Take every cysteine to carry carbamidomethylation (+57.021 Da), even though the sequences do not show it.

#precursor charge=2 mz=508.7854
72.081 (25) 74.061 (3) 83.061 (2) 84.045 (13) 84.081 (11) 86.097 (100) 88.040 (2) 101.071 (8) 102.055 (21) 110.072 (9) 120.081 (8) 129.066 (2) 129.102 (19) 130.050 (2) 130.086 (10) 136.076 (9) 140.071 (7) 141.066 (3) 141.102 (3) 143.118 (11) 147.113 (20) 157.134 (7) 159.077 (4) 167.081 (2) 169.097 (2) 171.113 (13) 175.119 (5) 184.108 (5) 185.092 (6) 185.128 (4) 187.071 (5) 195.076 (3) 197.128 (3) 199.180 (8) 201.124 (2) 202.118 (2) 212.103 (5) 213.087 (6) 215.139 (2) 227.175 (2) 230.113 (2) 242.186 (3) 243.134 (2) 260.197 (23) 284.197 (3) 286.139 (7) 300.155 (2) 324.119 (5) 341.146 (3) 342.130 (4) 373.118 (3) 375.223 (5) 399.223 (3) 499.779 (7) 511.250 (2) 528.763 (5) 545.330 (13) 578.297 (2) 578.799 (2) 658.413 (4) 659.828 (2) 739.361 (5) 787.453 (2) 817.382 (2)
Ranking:
1) QTELGLDLK (confidence 99%)
PTMs: none
Chemical formula: C44H77N11O16
Monoisotopic mass: 1015.5550 Da
Error: +1.2 ppm
Species: Aliivibrio salmonicida
Precursor neutral mass: 1015.556 Da
Order taken from the database: Q1-T2, G5-L6
Annotation: 86.097: Imm-L/I, 260.197: y2, 102.055: Imm-E, 147.113: y1, 129.102: y1-H2O, 545.330: y5, 84.045: Imm-E-H2O, 171.113: internal LG, 143.118: internal LG-CO, 84.081: Imm-K-NH3, 130.086: y1-NH3, 101.071: a1, 499.779: prec-H2O^2, 286.139: internal GLD, 213.087: b2-NH3, 375.223: y3, 212.103: b2-H2O, 739.361: b7-H2O, 658.413: y6, 342.130: b3-NH3, 242.186: y2-H2O, 74.061: Imm-T, 284.197: internal LGL, 341.146: b3-H2O, 399.223: internal LGLD, 202.118: a2, 300.155: internal ELG, 230.113: b2, 787.453: y7, 88.040: Imm-D, 215.139: internal EL-CO, 511.250: b5-H2O, 243.134: internal EL

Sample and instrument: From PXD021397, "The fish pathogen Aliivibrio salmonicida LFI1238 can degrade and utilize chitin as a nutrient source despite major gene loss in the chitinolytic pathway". Sampled organism(s): Aliivibrio salmonicida LFI1238. Proteolytic enzyme: trypsin. Fragmentation: HCD; instrument: Q Exactive.